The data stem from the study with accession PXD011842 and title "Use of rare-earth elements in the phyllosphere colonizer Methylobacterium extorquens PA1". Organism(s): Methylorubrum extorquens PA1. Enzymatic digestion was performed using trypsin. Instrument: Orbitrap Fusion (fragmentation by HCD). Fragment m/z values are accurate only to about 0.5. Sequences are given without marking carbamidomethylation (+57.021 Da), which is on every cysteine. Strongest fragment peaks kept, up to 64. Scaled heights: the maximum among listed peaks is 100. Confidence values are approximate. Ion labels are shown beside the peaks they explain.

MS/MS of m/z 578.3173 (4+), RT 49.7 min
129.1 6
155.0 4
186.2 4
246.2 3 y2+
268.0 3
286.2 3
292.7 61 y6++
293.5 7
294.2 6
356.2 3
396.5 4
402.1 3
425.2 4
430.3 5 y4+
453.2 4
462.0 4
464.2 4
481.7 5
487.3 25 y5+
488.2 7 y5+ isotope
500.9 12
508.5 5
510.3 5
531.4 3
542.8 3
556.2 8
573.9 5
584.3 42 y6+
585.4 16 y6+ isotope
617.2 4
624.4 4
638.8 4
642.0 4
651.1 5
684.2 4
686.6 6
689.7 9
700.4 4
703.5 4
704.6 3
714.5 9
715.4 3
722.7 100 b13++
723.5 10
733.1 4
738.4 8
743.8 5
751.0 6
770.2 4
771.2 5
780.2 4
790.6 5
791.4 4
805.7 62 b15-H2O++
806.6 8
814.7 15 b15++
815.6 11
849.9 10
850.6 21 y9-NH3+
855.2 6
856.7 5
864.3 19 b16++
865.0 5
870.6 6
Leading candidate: APTPNRRPPPPFDPSVPGLAAR
Confidence: very likely
Could also be: n/a
Precursor mass error: +0.4 ppm
Share of listed intensity explained: 58%
Backbone bonds with an ion: 6 of 21
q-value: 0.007
Measured neutral mass: 2309.240 Da
Stretches of unproven order: A1-D13, P14-S15, L19-A20, A21-R22